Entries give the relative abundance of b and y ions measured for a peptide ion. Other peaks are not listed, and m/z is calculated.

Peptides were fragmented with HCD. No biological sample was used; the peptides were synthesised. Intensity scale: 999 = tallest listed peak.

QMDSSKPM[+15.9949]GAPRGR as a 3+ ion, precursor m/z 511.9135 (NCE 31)
mass=260.1064, height=123 [b2]
mass=375.1333, height=48 [b3]
mass=429.2242, height=722 [y8++]
mass=493.2716, height=230 [y9++]
mass=536.7877, height=280 [y10++]
mass=580.3036, height=534 [y11++]
mass=637.8171, height=999 [y12++]
mass=703.3374, height=204 [y13++]

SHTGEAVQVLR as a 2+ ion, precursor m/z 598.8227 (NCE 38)
mass=175.1190, height=180 [y1]
mass=225.0982, height=999 [b2]
mass=288.2030, height=33 [y2]
mass=326.1459, height=104 [b3]
mass=383.1674, height=6 [b4]
mass=387.2714, height=27 [y3]
mass=512.2100, height=10 [b5]
mass=515.3300, height=50 [y4]
mass=555.3067, height=17 [y10++]
mass=583.2471, height=22 [b6]
mass=614.3984, height=56 [y5]
mass=682.3155, height=11 [b7]
mass=685.4355, height=174 [y6]
mass=810.3741, height=14 [b8]
mass=814.4781, height=63 [y7]
mass=871.4996, height=450 [y8]
mass=972.5472, height=628 [y9]

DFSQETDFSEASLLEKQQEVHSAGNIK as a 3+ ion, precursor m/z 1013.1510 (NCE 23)
mass=147.1128, height=37 [y1]
mass=260.1969, height=15 [y2]
mass=263.1026, height=550 [b2]
mass=350.1347, height=210 [b3]
mass=431.2613, height=40 [y4]
mass=478.1932, height=156 [b4]
mass=502.2984, height=35 [y5]
mass=589.3304, height=75 [y6]
mass=605.8124, height=55 [y11++]
mass=607.2358, height=359 [b5]
mass=669.8599, height=161 [y12++]
mass=708.2835, height=111 [b6]
mass=726.3893, height=120 [y7]
mass=734.3812, height=105 [y13++]
mass=790.9232, height=97 [y14++]
mass=823.3104, height=80 [b7]
mass=825.4577, height=46 [y8]
mass=847.4652, height=51 [y15++]
mass=954.5003, height=44 [y9]
mass=970.3788, height=77 [b8]
mass=991.0211, height=243 [y18++]
mass=1034.5371, height=469 [y19++]
mass=1057.4109, height=230 [b9]
mass=1082.5588, height=37 [y10]
mass=1108.0713, height=363 [y20++]
mass=1165.5848, height=497 [y21++]
mass=1186.4535, height=189 [b10]
mass=1210.6174, height=40 [y11]
mass=1216.1086, height=999 [y22++]
mass=1280.6299, height=798 [y23++]
mass=1338.7124, height=147 [y12]
mass=1344.6592, height=137 [y24++]
mass=1388.1752, height=260 [y25++]

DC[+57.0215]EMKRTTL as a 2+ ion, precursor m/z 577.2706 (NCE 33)
mass=132.1019, height=92 [y1]
mass=233.1496, height=98 [y2]
mass=276.0649, height=501 [b2]
mass=375.2206, height=39 [y6++]
mass=405.1075, height=405 [b3]
mass=410.6757, height=50 [b6++]
mass=439.7419, height=105 [y7++]
mass=461.1995, height=67 [b7++]
mass=490.2984, height=407 [y4]
mass=511.7233, height=200 [b8++]
mass=519.7571, height=999 [y8++]
mass=618.3933, height=473 [y5]
mass=749.4338, height=706 [y6]
mass=820.3440, height=70 [b6]
mass=878.4764, height=699 [y7]

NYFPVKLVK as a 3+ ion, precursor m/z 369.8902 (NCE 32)
mass=147.1128, height=303 [y1]
mass=180.1363, height=7 [y3++]
mass=244.1838, height=34 [y4++]
mass=246.1812, height=158 [y2]
mass=278.1135, height=14 [b2]
mass=293.7180, height=52 [y5++]
mass=342.2444, height=999 [y6++]
mass=359.2653, height=218 [y3]
mass=415.7786, height=132 [y7++]
mass=425.1819, height=15 [b3]
mass=487.3603, height=312 [y4]
mass=586.4286, height=258 [y5]
mass=683.4814, height=267 [y6]
mass=830.5499, height=5 [y7]